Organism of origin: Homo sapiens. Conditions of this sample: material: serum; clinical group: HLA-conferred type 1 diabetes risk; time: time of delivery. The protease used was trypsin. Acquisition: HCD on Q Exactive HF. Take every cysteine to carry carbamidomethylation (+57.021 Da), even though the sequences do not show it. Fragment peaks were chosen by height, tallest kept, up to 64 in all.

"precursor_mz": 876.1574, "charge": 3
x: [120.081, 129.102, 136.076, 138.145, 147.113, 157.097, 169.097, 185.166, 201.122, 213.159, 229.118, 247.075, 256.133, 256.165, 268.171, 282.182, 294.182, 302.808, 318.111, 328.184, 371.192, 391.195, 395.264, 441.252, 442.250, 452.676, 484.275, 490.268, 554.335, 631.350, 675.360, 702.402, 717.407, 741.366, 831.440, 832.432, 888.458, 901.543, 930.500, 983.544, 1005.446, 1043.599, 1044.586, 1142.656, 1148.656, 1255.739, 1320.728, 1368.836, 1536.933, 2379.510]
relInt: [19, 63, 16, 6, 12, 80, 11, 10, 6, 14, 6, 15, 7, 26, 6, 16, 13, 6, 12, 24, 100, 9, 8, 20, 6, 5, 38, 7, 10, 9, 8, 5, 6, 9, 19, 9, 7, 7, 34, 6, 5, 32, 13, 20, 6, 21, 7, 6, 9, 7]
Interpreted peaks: 371.192 is b_3, 157.097 is b_1, 129.102 is a_1, 484.275 is b_4, 930.500 is y_7, 1043.599 is y_8, 256.165 is b_2, 328.184 is int(VDL), 1255.739 is y_10, 441.252 is y_3, 1142.656 is y_9, 120.081 is imm. F, 831.440 is y_6, 282.182 is int(PAI), 136.076 is imm. Y, 213.159 is int(LV), 294.182 is y_2, 147.113 is y_1, 169.097 is int(PA), 554.335 is y_4, 185.166 is int(LV-CO), 1536.933 is y_13, 391.195 is int(NYI), 631.350 is b_5, 395.264 is int(PAIL), 490.268 is int(LVNY), 201.122 is int(DL-CO), 229.118 is int(DL), 717.407 is y_5, 1368.836 is y_11
Best candidate: (carb)-IVDLFSGLDSPAILVLVNYIFFK (prob. 90%)
PTMs: carbamylation on the N-terminus; Molecular formula: C128H196N26O33; Intensity explained: 81%; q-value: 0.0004; From protein: Corticosteroid-binding globulin (SERPINA6, P08185); Neutral mass: 2625.450 Da